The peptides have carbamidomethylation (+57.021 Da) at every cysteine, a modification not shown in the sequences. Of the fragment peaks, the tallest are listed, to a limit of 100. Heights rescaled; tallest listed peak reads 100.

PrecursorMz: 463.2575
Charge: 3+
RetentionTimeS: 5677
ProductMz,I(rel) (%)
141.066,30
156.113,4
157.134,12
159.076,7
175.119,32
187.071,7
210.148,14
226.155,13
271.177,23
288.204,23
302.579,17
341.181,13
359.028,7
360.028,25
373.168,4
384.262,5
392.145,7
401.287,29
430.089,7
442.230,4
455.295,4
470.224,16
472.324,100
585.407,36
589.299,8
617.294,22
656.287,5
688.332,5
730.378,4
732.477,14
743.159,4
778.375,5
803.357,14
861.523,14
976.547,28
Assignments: 175.119 [y1 +R], 288.204 [y2 +L], 401.287 [y3 +L], 472.324 [y4 +A], 585.407 [y5 +L], 732.477 [y6 +F], 861.523 [y7 +E], 976.547 [y8 +D], 187.071 [b2 +AD], 656.287 [b6], 803.357 [b7 +F], 271.177 [y2-NH3], 384.262 [y3-NH3], 455.295 [y4-NH3], 159.076 [a2], 226.155 [internal PK], 341.181 [internal DPK], 392.145 [internal DEF], 470.224 [internal PKDE], 617.294 [internal PKDEF], 730.378 [internal PKDEFL]
Possible peptides: {"ADPKDEFLALLR": 0.99}
Modified residues: none
Theoretical neutral mass: 1386.7507 Da
Precursor mass error: -0.0 ppm
Bonds covered: 9 of 11
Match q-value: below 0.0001
Species: Cajanus cajan
Stretches of unproven order: A1-D2, P3-K4

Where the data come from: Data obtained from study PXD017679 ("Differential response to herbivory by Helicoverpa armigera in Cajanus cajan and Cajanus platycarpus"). Sample: Cajanus cajan. Proteins were digested with trypsin. Tandem mass spectra were obtained on Q Exactive HF.